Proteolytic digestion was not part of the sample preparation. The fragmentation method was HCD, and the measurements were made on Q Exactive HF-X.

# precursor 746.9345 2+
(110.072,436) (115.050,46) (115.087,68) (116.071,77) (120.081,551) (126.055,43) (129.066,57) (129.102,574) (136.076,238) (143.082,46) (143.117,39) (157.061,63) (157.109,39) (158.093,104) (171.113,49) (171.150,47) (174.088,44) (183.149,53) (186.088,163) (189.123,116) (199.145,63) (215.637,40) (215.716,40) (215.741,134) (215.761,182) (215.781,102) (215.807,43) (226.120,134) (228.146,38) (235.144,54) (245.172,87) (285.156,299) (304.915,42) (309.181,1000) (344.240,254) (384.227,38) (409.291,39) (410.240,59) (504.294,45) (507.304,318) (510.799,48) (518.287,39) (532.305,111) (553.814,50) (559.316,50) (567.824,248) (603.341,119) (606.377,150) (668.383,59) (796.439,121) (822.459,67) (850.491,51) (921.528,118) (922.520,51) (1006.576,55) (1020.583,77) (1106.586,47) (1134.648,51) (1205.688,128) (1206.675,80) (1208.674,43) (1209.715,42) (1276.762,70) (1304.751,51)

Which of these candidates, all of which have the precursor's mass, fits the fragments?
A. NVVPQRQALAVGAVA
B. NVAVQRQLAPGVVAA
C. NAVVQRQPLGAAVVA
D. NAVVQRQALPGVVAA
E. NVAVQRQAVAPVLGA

Answer: C, NAVVQRQPLGAAVVA. Counting the matched b and y ions gives 5 for A, 6 for B, 13 for C, 7 for D and 6 for E.

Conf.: very high
Assignments: {"285.156": "b3", "567.824": "b11 2+", "186.088": "b2", "1205.688": "b12", "796.439": "b7", "603.341": "b12 2+", "189.123": "y2", "532.305": "b10 2+", "158.093": "a2", "668.383": "b6", "410.240": "internal PLGAA", "1006.576": "b9", "1134.648": "b11", "1304.751": "b13", "559.316": "b11-NH3 2+", "171.113": "y2-H2O", "384.227": "b4"}